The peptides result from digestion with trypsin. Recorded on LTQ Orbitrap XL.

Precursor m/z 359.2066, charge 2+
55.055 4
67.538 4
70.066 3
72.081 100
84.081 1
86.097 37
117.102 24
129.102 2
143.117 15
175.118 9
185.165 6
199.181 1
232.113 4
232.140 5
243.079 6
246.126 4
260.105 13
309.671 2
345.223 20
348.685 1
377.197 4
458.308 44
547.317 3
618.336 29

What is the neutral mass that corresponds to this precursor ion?
716.399 Da, i.e. (m/z − 1.00728) × 2.

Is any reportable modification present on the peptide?
No reportable modification.

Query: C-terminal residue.
Arginine (R).

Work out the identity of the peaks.
175.118: y1+ +R; 232.140: y2+ +G; 345.223: y3+ +L; 618.336: y6+ +AMA; 309.671: y6++; 143.117: a2+; 72.081: immonium V; 86.097: immonium L/I

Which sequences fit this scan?
VAMALGR
Chance of being right: 85%
Not ruled out: none of these (15%)

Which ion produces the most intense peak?
m/z 72.081 is immonium V: the immonium ion of valine.

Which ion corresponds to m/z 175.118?
You are looking at y1+ at m/z 175.118, which corresponds to the last residue (R), charge 1+.

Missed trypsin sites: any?
It has none.

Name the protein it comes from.
Transcriptional regulator (B8W72_19840, A0A1Y3KX57), residues 62 to 68; number of other genes with the same peptide: 2.